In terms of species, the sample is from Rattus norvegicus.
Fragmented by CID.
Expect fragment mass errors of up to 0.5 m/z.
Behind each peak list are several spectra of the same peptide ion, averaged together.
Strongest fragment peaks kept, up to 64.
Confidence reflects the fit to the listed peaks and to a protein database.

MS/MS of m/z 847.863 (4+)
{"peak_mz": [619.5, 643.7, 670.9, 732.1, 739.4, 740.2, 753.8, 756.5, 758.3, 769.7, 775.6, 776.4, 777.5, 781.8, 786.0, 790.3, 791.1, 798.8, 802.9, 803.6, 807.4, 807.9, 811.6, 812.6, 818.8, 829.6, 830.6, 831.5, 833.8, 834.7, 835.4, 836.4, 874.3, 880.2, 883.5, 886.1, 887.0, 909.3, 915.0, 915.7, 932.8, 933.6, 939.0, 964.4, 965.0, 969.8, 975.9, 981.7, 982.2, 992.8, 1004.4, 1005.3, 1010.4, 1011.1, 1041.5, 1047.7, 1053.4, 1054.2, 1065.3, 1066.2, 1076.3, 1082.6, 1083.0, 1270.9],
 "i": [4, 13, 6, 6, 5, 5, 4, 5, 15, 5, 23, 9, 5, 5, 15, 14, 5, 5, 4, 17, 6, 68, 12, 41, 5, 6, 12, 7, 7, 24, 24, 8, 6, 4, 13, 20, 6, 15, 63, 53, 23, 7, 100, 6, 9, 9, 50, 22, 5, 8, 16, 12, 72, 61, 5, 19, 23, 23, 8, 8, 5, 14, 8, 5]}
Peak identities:
| m/z | ion |
|---|---|
| 964.4 | y18++ |
| 643.7 | y18+++ |
| 915.0 | y26+++ |
| 1010.4 | y29+++ +SQA |
| 1053.4 | y30+++ +E |
| 1065.3 | b11 |
| 830.6 | y16-H2O++ |
| 812.6 | b16++ or y23-H2O+++ |
Call: GSSESQASDSEGHSDYSEAHTQGAHGGIQTSQR, firm
PTMs: none | Molecular formula: C133H202N46O59 | Theoretical neutral mass: 3387.4220 Da | Bond coverage: 5 of 32 | Order not shown by the fragments: G1-S3, S5-A7, S8-E11, G12-D15, Y16-R33